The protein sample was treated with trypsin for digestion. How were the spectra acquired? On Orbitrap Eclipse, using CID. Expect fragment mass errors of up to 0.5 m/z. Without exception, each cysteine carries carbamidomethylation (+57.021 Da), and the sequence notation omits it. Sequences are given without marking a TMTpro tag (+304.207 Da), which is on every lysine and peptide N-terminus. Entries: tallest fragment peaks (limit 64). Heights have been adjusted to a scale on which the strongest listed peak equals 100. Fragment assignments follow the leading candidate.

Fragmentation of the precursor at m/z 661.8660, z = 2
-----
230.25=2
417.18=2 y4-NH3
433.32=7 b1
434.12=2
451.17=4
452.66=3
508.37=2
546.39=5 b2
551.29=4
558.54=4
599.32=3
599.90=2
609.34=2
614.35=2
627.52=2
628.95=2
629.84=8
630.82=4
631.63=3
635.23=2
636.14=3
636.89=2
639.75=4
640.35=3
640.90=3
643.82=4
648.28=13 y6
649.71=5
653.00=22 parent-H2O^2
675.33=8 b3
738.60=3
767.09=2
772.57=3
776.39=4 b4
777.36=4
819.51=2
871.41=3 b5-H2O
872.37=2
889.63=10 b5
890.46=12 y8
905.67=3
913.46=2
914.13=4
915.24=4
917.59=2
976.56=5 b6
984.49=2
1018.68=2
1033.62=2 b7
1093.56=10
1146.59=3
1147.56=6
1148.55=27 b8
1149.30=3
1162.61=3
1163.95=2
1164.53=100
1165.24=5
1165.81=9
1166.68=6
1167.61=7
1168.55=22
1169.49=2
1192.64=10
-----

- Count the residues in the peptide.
  A total of 9 residues.

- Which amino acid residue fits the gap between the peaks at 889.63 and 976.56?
  Taking the difference yields 86.93, in agreement with serine (S), residue mass 87.03.

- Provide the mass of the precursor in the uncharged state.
  1321.717 Da [(m/z − 1.00728) × 2].

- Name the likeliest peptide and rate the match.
  QLETLSGDR, 0.99

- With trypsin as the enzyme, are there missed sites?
  Missed sites: 0.